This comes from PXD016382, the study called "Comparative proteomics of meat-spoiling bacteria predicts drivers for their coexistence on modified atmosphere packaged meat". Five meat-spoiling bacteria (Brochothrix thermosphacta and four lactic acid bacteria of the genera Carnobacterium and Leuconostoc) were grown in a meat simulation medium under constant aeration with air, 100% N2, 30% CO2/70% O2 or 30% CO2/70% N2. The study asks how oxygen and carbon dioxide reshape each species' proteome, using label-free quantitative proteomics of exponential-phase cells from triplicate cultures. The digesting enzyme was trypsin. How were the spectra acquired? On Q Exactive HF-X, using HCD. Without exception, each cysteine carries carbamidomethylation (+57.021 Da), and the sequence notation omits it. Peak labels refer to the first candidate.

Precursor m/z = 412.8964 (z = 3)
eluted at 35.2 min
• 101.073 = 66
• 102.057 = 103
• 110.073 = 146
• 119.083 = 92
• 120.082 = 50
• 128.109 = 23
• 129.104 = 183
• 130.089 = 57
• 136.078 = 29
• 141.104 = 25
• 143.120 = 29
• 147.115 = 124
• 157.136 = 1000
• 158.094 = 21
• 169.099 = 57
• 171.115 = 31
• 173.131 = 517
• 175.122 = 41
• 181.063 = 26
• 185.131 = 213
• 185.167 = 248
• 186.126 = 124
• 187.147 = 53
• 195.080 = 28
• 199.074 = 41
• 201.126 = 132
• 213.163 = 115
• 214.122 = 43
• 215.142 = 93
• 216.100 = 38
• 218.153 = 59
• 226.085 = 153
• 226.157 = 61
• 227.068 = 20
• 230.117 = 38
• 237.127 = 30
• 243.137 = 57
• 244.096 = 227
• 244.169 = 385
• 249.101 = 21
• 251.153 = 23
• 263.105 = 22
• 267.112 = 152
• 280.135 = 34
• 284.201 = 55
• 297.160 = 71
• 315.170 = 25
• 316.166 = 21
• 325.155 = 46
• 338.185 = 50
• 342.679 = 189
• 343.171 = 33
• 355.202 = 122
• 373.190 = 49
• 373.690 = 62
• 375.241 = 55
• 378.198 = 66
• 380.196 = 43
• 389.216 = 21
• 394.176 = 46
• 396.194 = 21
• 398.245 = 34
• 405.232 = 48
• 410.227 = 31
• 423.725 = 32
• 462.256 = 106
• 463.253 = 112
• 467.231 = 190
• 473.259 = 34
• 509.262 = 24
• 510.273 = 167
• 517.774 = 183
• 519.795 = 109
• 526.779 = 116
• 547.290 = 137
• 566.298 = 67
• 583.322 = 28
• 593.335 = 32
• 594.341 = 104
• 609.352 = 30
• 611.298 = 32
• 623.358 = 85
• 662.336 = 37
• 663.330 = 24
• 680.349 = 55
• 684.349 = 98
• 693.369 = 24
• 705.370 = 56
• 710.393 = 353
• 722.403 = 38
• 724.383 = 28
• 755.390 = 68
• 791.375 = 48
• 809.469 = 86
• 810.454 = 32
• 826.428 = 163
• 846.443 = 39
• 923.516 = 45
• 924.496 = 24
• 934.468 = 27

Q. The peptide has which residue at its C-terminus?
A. Lysine, i.e. K.

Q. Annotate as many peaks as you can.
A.
m/z 157.136: a2
m/z 244.169: y2
m/z 710.393: y6
m/z 185.131: b2
m/z 467.231: internal-SIHE
m/z 129.104: y1-H2O
m/z 517.774: y9-H2O++
m/z 510.273: y4
m/z 110.073: imm. H
m/z 147.115: y1
m/z 355.202: y3-H2O
m/z 526.779: y9++
m/z 462.256: y8++
m/z 102.057: imm. E
m/z 809.469: y7
m/z 623.358: y5
m/z 226.157: y2-H2O
m/z 130.089: y1-NH3
m/z 338.185: internal-SIH
m/z 405.232: y7++
m/z 380.196: internal-IHE
m/z 583.322: y10++
m/z 693.369: y6-NH3
m/z 389.216: y10+++

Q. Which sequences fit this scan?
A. ALENVSIHEPK
Estimated confidence: almost certain